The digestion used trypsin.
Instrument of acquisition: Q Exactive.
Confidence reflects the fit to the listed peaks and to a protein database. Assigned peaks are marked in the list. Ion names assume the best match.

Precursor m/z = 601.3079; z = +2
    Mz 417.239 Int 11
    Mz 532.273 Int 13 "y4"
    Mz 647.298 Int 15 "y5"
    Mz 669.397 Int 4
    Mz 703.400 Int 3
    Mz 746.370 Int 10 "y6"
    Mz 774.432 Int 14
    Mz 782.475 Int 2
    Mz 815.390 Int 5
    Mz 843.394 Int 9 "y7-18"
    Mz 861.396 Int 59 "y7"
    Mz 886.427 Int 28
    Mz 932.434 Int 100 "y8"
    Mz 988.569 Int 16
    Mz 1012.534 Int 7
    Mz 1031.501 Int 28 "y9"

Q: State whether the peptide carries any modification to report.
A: Yes, the peptide has formylation on S5.

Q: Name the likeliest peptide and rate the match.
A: GLVAS(fo)VDDLER
Chance of being right: 90%

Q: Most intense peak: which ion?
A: m/z 932.434 is identified as y8, representing the last 8 residues (ASVDDLER), charge 1+.

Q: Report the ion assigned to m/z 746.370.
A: At m/z 746.370 the ion is y6, which denotes the last 6 residues (VDDLER), charge 1+.

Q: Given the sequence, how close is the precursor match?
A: Calculated m/z 601.3066 implies an error of +2.2 ppm.

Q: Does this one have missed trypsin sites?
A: The peptide contains none.